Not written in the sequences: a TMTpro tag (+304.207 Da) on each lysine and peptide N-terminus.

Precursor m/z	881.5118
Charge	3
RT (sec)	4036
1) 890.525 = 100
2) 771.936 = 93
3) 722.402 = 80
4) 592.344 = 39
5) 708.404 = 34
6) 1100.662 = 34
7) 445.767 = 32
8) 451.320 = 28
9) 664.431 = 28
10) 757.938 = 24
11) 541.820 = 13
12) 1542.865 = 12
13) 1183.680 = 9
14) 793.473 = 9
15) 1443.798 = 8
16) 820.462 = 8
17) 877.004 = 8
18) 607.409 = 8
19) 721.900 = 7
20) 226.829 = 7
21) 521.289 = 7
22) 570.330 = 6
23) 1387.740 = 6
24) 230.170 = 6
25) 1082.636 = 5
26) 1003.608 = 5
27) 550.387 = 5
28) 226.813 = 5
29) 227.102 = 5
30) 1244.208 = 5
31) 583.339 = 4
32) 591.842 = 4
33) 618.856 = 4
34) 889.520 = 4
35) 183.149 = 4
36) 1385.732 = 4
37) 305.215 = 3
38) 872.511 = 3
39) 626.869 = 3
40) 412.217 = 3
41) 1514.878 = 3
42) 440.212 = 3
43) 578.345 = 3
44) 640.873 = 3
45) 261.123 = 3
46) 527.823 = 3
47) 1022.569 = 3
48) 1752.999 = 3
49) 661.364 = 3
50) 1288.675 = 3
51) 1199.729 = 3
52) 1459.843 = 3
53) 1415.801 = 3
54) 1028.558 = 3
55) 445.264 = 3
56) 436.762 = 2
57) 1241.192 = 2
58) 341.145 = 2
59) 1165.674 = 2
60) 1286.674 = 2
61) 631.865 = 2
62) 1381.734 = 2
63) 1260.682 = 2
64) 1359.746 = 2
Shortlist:
- TDKETPYVPIPEGGVK 99%
PTMs: only the fixed ones
Chemical formula: C102[13C]21H199N21[15N]6O35
Calculated mass: 2641.5149 Da
Intensity explained: 80%
Order not shown by the fragments: T1-D2, K3-E4
Fragment matches:
  227.102 int PE
  261.123 int PY
  305.215 tag ion
  341.145 int PEGG
  436.762 y6-H2O^2
  440.212 int PEGGV
  445.767 y6^2
  451.320 y1
  521.289 b2
  541.820 b4^2
  550.387 y2
  570.330 int PYVPI
  583.339 b5-H2O^2
  592.344 b5^2
  607.409 y3
  631.865 b6-H2O^2
  640.873 b6^2
  664.431 y4
  722.402 b7^2
  771.936 b8^2
  793.473 y5
  820.462 b9^2
  872.511 y6-H2O
  877.004 b10^2
  890.525 y6
  1003.608 y7
  1082.636 b4
  1100.662 y8
  1165.674 b5-H2O
  1183.680 b5
  1199.729 y9
  1415.801 a7
  1443.798 b7
  1459.843 y11
  1514.878 a8
  1542.865 b8
  1752.999 b10

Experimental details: Cleaved with trypsin. The instrument in this experiment was Orbitrap Fusion Lumos.